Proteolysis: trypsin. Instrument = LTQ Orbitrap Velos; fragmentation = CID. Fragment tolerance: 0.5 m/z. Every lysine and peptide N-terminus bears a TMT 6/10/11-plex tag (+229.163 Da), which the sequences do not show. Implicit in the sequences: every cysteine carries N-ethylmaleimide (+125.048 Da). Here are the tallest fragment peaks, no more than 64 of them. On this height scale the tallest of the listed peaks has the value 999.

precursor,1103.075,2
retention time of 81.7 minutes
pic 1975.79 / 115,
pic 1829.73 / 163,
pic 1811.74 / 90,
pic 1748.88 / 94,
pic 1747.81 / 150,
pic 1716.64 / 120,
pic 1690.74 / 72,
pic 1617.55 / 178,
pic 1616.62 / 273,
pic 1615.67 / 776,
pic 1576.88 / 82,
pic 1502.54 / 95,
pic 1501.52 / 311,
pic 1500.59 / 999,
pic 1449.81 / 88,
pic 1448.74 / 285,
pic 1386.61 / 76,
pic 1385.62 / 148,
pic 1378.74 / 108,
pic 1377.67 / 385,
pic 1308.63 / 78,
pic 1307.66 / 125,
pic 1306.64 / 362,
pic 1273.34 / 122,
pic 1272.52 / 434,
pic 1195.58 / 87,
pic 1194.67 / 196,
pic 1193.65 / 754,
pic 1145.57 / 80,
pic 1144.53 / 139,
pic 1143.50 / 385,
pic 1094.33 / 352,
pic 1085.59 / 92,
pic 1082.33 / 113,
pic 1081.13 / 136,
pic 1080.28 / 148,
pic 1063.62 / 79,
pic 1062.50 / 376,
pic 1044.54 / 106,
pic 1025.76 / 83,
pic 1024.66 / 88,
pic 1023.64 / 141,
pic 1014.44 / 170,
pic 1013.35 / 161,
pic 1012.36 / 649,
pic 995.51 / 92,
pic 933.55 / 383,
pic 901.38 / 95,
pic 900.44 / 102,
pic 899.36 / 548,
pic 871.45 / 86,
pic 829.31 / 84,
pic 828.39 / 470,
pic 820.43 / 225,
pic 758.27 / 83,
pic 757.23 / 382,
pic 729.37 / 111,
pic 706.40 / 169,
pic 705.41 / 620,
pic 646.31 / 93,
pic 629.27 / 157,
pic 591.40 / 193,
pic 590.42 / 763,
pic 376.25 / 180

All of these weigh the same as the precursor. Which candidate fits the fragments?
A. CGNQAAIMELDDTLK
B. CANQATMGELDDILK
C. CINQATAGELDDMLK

The answer is CGNQAAIMELDDTLK, option A.

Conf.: secure, 99%
Assignments: 376.25: y1; 590.42: y3; 591.40: y3 13C; 629.27: b3; 705.41: y4; 706.40: y4 13C; 729.37: a4; 757.23: b4; 758.27: b4 13C; 820.43: y5; 828.39: b5; 829.31: b5 13C; 871.45: a6; 899.36: b6; 900.44: b6 13C; 933.55: y6; 995.51: b7-NH3; 1012.36: b7; 1013.35: b7 13C; 1044.54: y7-H2O; 1062.50: y7; 1063.62: y7 13C; 1094.33: precursor-H2O++; 1143.50: b8; 1144.53: b8 13C; 1193.65: y8; 1194.67: y8 13C; 1272.52: b9; 1273.34: b9 13C; 1306.64: y9; 1307.66: y9 13C; 1377.67: y10; 1378.74: y10 13C; 1385.62: b10; 1386.61: b10 13C; 1448.74: y11; 1449.81: y11 13C; 1500.59: b11; 1501.52: b11 13C; 1576.88: y12; 1615.67: b12; 1616.62: b12 13C; 1690.74: y13; 1716.64: b13; 1747.81: y14; 1748.88: y14 13C; 1811.74: b14-H2O; 1829.73: b14